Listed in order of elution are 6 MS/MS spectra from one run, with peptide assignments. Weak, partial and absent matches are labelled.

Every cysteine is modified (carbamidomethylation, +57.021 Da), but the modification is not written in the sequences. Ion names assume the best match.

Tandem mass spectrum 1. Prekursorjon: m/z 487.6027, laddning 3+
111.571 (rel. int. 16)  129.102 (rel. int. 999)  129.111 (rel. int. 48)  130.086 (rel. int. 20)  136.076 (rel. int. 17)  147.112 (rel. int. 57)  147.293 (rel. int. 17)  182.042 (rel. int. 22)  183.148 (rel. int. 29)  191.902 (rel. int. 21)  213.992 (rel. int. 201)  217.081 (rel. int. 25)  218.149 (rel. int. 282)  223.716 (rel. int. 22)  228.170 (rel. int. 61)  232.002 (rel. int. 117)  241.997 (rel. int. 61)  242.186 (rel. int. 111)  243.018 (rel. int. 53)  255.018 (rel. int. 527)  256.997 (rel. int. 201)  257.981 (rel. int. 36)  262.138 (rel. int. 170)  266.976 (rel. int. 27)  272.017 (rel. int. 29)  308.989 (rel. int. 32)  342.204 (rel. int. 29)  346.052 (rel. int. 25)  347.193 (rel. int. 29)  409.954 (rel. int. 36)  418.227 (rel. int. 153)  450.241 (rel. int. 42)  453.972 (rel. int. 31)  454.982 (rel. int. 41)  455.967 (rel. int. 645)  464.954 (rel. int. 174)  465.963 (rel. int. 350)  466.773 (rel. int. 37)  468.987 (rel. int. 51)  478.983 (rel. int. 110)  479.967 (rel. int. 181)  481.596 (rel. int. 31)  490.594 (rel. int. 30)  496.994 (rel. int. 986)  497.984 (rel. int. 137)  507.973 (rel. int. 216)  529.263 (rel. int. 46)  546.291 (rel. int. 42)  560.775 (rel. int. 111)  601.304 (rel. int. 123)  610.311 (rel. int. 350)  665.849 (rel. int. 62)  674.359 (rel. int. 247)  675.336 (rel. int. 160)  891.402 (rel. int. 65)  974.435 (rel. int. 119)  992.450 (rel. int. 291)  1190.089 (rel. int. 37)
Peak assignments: 147.112 -> y1 +K, 218.149 -> y2 +A, 347.193 -> y3 +E, 418.227 -> y4 +A, 546.291 -> y5 +Q, 675.336 -> y6 +E, 891.402 -> y8 +SE, 992.450 -> y9 +T, 560.775 -> y10²⁺ +K, 610.311 -> y11²⁺ +V, 674.359 -> y12²⁺ +K, 242.186 -> b2 +LK, 129.102 -> y1-H2O, 130.086 -> y1-NH3, 529.263 -> y5-NH3, 974.435 -> y9-H2O, 601.304 -> y11-H2O²⁺, 665.849 -> y12-NH3²⁺, 481.596 -> parent-H2O³⁺
Proposed sequence: LKVKTSEEQAEAK (prob. 99%)
Elemental formula: C62H109N17O23 | Explained intensity: 40% | Bond coverage: 11 of 12

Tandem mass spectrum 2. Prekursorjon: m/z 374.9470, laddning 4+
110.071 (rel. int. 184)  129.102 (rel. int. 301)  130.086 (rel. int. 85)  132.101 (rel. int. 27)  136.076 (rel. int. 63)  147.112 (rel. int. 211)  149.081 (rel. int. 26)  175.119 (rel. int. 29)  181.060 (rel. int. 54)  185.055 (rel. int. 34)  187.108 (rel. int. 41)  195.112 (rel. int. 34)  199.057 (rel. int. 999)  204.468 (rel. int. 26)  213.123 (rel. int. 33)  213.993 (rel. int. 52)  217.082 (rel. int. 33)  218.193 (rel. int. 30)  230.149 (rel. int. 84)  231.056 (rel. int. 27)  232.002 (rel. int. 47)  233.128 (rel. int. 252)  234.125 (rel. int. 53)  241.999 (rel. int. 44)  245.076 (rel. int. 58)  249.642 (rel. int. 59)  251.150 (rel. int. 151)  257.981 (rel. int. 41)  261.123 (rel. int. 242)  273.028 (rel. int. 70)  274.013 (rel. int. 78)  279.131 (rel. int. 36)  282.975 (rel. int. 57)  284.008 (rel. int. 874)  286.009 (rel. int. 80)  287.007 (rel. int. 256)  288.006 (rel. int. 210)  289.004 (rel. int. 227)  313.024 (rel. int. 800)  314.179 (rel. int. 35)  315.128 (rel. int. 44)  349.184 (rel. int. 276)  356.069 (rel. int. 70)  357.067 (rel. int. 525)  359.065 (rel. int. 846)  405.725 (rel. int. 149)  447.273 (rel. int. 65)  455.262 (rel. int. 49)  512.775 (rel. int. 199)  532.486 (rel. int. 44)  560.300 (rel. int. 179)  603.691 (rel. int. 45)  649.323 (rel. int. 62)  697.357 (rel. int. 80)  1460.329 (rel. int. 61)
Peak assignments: 147.112 -> y1 +K, 560.300 -> y5, 697.357 -> y6 +H, 349.184 -> y6²⁺, 233.128 -> y6³⁺, 405.725 -> y7²⁺ +L, 455.262 -> y8²⁺ +V, 512.775 -> y9²⁺ +D, 230.149 -> b2 +KT, 129.102 -> y1-H2O, 130.086 -> y1-NH3, 213.123 -> b2-NH3, 315.128 -> int(AEN), 110.071 -> immonium H
Proposed sequence: KTQN[Deamidated]DVLHAENVK (prob. 65%); alternatively KTQ[Deamidated]NDVLHAENVK (prob. 35%)

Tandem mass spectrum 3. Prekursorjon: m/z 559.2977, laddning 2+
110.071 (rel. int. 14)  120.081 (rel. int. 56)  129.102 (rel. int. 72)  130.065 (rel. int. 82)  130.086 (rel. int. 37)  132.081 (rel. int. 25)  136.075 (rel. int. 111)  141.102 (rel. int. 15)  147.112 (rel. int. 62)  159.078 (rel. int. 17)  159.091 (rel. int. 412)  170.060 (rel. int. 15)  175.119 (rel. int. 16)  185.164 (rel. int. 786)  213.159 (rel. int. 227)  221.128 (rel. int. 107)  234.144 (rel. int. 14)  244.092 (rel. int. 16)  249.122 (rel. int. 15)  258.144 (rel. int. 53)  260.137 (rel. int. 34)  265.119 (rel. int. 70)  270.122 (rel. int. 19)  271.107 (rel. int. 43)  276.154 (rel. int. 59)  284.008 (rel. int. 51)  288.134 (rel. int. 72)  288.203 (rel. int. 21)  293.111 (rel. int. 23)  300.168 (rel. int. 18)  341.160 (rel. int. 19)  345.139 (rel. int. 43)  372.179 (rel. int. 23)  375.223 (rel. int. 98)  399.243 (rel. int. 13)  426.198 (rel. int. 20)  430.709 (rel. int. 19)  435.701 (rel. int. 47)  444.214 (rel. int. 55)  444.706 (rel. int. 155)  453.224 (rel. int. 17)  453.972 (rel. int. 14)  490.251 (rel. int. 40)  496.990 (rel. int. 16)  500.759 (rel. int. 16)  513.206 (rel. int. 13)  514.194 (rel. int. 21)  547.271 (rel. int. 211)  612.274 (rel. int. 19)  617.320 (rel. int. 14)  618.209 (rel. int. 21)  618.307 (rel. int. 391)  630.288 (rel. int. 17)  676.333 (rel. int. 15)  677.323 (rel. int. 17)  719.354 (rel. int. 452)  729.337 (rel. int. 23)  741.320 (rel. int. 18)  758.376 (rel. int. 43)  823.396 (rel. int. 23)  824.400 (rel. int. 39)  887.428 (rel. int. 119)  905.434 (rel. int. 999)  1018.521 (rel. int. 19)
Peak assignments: 147.112 -> y1 +K, 276.154 -> y2 +Q[Deamidated], 375.223 -> y3 +V, 490.251 -> y4 +D, 547.271 -> y5 +G, 618.307 -> y6 +A, 719.354 -> y7 +T, 905.434 -> y8 +W, 453.224 -> y8²⁺, 1018.521 -> y9 +I, 213.159 -> b2 +VI, 399.243 -> b3 +W, 129.102 -> y1-H2O, 130.086 -> y1-NH3, 258.144 -> y2-H2O, 887.428 -> y8-H2O, 444.214 -> y8-H2O²⁺, 444.706 -> y8-NH3²⁺, 500.759 -> y9-H2O²⁺, 185.164 -> a2, 244.092 -> int(AGD), 260.137 -> int(WT-CO), 270.122 -> int(WT-H2O), 288.134 -> int(WT), 300.168 -> int(IW), 345.139 -> int(TAGD), 159.091 -> immonium W
Proposed sequence: VIWTAGDVQ[Deamidated]K (prob. 99%)
Elemental formula: C51H80N12O16 | Explained intensity: 80% | Bond coverage: 9 of 9

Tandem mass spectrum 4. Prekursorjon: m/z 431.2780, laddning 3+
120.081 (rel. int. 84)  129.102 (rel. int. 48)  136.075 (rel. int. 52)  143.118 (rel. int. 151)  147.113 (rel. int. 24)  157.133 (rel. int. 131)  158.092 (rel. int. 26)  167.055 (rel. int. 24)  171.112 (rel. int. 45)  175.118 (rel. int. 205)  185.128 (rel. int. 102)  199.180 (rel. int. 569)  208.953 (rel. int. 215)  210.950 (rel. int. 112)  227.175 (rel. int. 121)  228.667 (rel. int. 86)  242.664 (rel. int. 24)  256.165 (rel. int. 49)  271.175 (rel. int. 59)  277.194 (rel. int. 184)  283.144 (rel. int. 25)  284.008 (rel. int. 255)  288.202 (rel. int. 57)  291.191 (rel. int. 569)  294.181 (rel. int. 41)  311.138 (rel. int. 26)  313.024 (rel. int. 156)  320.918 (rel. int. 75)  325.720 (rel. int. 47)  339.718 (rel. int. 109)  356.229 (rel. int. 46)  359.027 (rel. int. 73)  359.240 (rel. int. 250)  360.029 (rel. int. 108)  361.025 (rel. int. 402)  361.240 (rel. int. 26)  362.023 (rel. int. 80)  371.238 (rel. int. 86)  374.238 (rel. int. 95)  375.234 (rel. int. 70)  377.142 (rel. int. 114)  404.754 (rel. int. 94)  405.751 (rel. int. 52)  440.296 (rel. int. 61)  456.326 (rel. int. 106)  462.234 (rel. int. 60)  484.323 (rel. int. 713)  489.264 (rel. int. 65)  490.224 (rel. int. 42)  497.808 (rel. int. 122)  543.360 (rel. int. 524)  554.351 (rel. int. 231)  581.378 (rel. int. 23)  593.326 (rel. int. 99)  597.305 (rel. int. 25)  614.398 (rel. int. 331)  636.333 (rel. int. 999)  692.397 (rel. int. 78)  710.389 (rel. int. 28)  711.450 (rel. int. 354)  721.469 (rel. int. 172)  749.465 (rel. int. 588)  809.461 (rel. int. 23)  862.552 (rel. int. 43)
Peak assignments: 175.118 -> y1 +R, 288.202 -> y2 +L, 359.240 -> y3 +A, 543.360 -> y5 +LA, 614.398 -> y6 +A, 711.450 -> y7 +P, 356.229 -> y7²⁺, 404.754 -> y8²⁺ +P, 371.238 -> b3 +LRT, 484.323 -> b4 +L, 242.664 -> b4²⁺, 581.378 -> b5 +P, 291.191 -> b5²⁺, 339.718 -> b6²⁺ +P, 749.465 -> b7 +A, 375.234 -> b7²⁺, 862.552 -> b8 +L, 158.092 -> y1-NH3, 271.175 -> y2-NH3, 456.326 -> a4, 721.469 -> a7, 157.133 -> int(AL-CO), 185.128 -> int(AL), 256.165 -> int(ALA)
Proposed sequence: LRTLPPALAALR (prob. 99%)
Elemental formula: C59H106N18O14 | Explained intensity: 48% | Bond coverage: 9 of 11

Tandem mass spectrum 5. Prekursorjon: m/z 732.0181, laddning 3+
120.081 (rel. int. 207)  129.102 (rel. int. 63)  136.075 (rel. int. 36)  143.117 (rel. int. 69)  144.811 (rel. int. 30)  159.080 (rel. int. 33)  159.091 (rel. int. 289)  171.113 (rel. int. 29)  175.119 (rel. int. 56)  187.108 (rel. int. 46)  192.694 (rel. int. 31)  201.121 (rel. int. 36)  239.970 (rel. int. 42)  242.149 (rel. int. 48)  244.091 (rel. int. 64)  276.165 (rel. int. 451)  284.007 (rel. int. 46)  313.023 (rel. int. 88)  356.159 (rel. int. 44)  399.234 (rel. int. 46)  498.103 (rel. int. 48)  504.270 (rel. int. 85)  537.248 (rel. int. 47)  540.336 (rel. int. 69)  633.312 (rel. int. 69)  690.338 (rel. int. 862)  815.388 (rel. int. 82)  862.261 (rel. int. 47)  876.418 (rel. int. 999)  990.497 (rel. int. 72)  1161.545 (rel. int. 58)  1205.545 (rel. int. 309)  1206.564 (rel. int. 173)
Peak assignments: 175.119 -> y1 +R, 276.165 -> y2 +T, 504.270 -> y4 +ID, 633.312 -> y5 +E, 690.338 -> y6 +G, 876.418 -> y7 +W, 1161.545 -> y10 +GDI, 171.113 -> b2 +GL, 815.388 -> b8, 1205.545 -> b12, 537.248 -> b11-NH3²⁺, 143.117 -> a2, 242.149 -> int(LQ), 244.091 -> int(AGD), 120.081 -> immonium F, 159.091 -> immonium W
Proposed sequence: GLQKEDGSFAGDIWGEIDTR (prob. 99%)
Elemental formula: C95H144N26O34 | Explained intensity: 80% | Bond coverage: 10 of 19

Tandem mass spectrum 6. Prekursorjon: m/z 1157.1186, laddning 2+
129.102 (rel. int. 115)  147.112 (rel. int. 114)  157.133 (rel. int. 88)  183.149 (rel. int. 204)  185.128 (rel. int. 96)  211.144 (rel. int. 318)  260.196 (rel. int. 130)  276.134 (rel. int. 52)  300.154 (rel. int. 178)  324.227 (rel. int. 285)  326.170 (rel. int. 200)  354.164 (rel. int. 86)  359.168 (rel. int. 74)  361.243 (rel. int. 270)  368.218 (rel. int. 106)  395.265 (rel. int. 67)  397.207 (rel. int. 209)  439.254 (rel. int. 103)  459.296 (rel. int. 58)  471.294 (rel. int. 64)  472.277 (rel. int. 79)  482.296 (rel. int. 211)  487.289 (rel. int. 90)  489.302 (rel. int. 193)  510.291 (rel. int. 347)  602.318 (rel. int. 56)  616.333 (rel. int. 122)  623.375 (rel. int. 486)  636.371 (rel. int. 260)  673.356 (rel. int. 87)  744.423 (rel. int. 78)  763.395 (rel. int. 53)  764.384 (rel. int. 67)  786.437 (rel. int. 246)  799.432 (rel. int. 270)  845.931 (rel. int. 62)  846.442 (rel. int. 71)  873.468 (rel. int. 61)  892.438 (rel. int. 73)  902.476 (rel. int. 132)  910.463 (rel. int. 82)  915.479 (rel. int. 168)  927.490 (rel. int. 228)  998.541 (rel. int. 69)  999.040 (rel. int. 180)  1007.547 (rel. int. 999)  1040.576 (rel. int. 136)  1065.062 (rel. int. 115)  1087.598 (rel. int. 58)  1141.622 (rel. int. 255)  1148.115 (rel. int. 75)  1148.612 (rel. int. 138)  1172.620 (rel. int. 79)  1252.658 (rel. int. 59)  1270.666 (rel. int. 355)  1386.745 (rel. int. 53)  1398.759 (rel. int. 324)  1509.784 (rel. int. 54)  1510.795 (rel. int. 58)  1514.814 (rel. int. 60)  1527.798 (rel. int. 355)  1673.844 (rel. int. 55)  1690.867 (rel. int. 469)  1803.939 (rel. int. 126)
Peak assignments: 147.112 -> y1 +K, 260.196 -> y2 +L, 361.243 -> y3 +T, 489.302 -> y4 +Q, 636.371 -> y5 +F, 799.432 -> y6 +Y, 927.490 -> y7 +Q, 1040.576 -> y8 +L, 1141.622 -> y9 +T, 1270.666 -> y10 +E, 1398.759 -> y11 +K, 1527.798 -> y12 +E, 1690.867 -> y13 +Y, 845.931 -> y13²⁺, 1803.939 -> y14 +L, 902.476 -> y14²⁺, 1007.547 -> y16²⁺ +PL, 1065.062 -> y17²⁺ +D, 185.128 -> b2 +AL, 300.154 -> b3 +D, 397.207 -> b4 +P, 510.291 -> b5 +L, 623.375 -> b6 +L, 786.437 -> b7 +Y, 915.479 -> b8 +E, 1172.620 -> b10 +KE, 1386.745 -> b12 +TL, 1514.814 -> b13 +Q, 129.102 -> y1-H2O, 471.294 -> y4-H2O, 472.277 -> y4-NH3, 910.463 -> y7-NH3, 1252.658 -> y10-H2O, 1509.784 -> y12-H2O, 1673.844 -> y13-NH3, 998.541 -> y16-H2O²⁺, 999.040 -> y16-NH3²⁺, 157.133 -> a2, 482.296 -> a5, 1148.115 -> parent-H2O²⁺, 1148.612 -> parent-NH3²⁺, 183.149 -> int(PL-CO), 211.144 -> int(PL), 276.134 -> int(FQ), 324.227 -> int(PLL), 326.170 -> int(LDP), 439.254 -> int(LDPL), 487.289 -> int(PLLY), 616.333 -> int(PLLYE), 744.423 -> int(PLLYEK), 1510.795 -> y12-H2O iso1
Proposed sequence: ALDPLLYEKETLQYFQTLK (prob. 99%)
Elemental formula: C109H169N23O32 | Explained intensity: 91% | Bond coverage: 17 of 18

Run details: This one is from Homo sapiens. Digestion was done with trypsin. The data were collected using HCD fragmentation.